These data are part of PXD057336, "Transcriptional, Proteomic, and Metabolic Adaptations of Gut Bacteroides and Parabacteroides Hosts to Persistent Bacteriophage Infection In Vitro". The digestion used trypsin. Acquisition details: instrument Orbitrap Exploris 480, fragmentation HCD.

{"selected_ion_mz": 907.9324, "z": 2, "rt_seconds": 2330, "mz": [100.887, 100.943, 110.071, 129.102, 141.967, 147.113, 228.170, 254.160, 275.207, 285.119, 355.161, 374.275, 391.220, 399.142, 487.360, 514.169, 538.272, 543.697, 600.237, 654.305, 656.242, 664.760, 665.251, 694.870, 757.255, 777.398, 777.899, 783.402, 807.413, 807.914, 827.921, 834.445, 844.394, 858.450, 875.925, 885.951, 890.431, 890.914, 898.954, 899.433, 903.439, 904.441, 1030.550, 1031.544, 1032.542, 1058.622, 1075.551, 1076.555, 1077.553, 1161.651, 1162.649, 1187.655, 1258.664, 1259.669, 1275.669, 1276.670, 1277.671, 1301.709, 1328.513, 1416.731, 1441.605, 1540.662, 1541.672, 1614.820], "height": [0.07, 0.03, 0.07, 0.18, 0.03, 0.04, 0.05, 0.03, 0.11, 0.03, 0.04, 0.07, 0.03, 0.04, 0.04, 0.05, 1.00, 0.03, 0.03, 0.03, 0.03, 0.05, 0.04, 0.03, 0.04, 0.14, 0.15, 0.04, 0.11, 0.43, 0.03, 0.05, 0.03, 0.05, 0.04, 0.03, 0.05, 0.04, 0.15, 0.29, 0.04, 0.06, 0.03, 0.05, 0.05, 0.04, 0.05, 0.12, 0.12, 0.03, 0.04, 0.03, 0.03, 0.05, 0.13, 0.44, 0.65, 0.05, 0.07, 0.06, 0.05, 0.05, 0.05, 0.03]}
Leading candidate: C(+57.02)THDNETNNLEIVKK
Probability correct: 90%
Molecular formula: C74H123N23O28S; Calculated mass: 1813.8629 Da; Intensity explained: 24%; Order not fixed by the main ion series: T7-N9
Interpreted peaks: [(129.102, "y1-H2O"), (777.899, "y13^2+ M+1"), (777.398, "y13^2+"), (275.207, "y2"), (110.071, "immonium H"), (374.275, "y3"), (1328.513, "b11"), (1416.731, "y12"), (1541.672, "b13 M+1"), (1441.605, "b12"), (664.760, "b11^2+"), (1540.662, "b13"), (514.169, "b4"), (1301.709, "y11"), (487.360, "y4"), (1058.622, "y9"), (399.142, "b3"), (757.255, "b6"), (147.113, "y1"), (600.237, "b10^2+"), (543.697, "b9^2+"), (656.242, "b11-NH3^2+"), (827.921, "y14^2+"), (1187.655, "y10")]
Looks chimeric with: VTPEQGAVKHIDPRHE [z=2] - y2 285.119, y4 538.272, y7 903.439, y11 1258.664, b12 1275.669